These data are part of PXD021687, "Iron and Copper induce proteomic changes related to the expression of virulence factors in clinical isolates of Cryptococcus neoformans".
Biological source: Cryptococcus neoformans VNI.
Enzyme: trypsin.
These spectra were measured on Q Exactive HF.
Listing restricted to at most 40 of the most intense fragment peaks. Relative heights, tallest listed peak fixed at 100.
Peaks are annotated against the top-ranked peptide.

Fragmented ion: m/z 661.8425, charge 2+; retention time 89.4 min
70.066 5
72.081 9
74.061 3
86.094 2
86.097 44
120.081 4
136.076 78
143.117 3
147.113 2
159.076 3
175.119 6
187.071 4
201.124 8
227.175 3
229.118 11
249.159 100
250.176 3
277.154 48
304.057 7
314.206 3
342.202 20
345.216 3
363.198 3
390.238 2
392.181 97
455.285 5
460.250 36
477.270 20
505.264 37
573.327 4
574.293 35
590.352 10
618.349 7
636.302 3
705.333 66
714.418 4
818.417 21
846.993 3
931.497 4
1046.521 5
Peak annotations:
ion	m/z
y1	175.119
y3	363.198
y4	460.250
y5	574.293
y6	705.333
y7	818.417
y8	931.497
y9	1046.521
b2	277.154
b3	392.181
b4	505.264
b5	618.349
a2	249.159
a4	477.270
a5	590.352
internal-LD-CO	201.124
internal-LI	227.175
internal-LD	229.118
internal-LDL	342.202
internal-LDLI	455.285
imm(P)	70.066
imm(T)	74.061
imm(L/I)	86.097
imm(Y)	136.076
Proposed peptide: YLDLIMNPSTR
P(correct): 0.99
Modified residues: none
Formula: C58H95N15O18S
Theoretical neutral mass: 1321.6700 Da
Precursor mass error: +0.3 ppm
Explained intensity: 92%
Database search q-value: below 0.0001
Order taken from the database: Y1-L2, S9-T10